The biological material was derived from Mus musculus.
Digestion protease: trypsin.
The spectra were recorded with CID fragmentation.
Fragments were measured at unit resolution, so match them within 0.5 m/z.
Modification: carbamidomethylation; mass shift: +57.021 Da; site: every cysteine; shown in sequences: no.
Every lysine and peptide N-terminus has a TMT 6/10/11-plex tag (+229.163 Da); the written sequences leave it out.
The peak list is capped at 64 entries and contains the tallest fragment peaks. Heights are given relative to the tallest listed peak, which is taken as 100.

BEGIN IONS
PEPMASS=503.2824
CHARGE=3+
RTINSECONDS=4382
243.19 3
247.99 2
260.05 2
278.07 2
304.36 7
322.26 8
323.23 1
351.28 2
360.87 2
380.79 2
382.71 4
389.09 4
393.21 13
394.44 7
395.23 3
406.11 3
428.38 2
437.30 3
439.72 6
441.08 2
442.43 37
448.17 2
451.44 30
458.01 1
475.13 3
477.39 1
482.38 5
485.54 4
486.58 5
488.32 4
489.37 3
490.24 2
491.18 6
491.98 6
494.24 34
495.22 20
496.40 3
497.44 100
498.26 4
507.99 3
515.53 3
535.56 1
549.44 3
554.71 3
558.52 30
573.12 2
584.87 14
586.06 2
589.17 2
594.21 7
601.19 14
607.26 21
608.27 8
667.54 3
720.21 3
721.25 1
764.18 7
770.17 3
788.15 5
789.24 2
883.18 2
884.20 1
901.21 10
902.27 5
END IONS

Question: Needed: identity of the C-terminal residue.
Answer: R, that is, arginine.

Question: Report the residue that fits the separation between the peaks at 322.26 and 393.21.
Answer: The step is 70.95; alanine (A) has residue mass 71.04 and matches it.

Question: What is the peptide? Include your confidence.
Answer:
1. VEQDSLLTAFR 99%

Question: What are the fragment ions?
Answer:
497.44  precursor-H2O+++
442.43  b6-H2O++
494.24  y4
451.44  b6++
558.52  b8++
607.26  y5
584.87  b9-H2O++
393.21  y3
901.21  b6
608.27  y5 isotope
322.26  y2
902.27  b6 isotope
360.87  y6++

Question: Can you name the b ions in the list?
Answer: b6 and b8.

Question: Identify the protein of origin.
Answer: Ataxin-10 (Atxn10, P28658), residues 123 to 133.

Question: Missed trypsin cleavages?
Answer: There are none.

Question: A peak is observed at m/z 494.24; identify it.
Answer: The identity of the m/z 494.24 peak is y4: the last 4 residues (TAFR), charge 1+.